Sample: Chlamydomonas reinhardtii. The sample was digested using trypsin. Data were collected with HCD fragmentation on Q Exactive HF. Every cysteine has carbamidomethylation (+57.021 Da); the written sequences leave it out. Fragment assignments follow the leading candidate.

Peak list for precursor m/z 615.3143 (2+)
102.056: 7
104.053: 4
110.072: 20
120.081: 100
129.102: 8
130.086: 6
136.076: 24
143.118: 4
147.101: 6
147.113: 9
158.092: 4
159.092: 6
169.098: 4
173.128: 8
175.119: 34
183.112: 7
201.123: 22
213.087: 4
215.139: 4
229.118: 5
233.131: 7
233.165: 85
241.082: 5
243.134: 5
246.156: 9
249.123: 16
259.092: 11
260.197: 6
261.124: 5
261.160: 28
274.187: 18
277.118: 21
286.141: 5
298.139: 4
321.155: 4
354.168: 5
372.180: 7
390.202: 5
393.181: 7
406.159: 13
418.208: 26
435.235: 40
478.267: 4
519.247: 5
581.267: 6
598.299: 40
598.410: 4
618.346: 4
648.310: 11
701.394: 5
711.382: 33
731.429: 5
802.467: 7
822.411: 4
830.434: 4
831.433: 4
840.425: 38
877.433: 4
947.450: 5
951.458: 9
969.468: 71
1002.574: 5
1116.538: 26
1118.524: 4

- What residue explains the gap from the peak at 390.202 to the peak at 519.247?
  The spacing comes out at 129.045. That corresponds to glutamate (E), residue mass 129.043.

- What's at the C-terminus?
  Residue: arginine (R).

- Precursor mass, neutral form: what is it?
  The neutral mass is 1228.614 Da, from (m/z − 1.00728) × 2.

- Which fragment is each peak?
  175.12 -> y1 | 435.24 -> y3 | 598.30 -> y4 | 711.38 -> y5 | 840.43 -> y6 | 969.47 -> y7 | 1116.54 -> y8 | 261.16 -> b2 | 390.20 -> b3 | 519.25 -> b4 | 158.09 -> y1-NH3 | 321.16 -> y2-NH3 | 418.21 -> y3-NH3 | 581.27 -> y4-NH3 | 822.41 -> y6-H2O | 951.46 -> y7-H2O | 233.17 -> a2 | 215.14 -> int. EL-CO | 241.08 -> int. EE-H2O | 243.13 -> int. EL | 249.12 -> int. FE-CO | 259.09 -> int. EE | 261.12 -> int. YP | 277.12 -> int. FE | 406.16 -> int. FEE | 102.06 -> immonium E | 120.08 -> immonium F | 136.08 -> immonium Y

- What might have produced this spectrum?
  IFEELYPYR
Confidence: very high, 99%

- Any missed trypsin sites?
  No.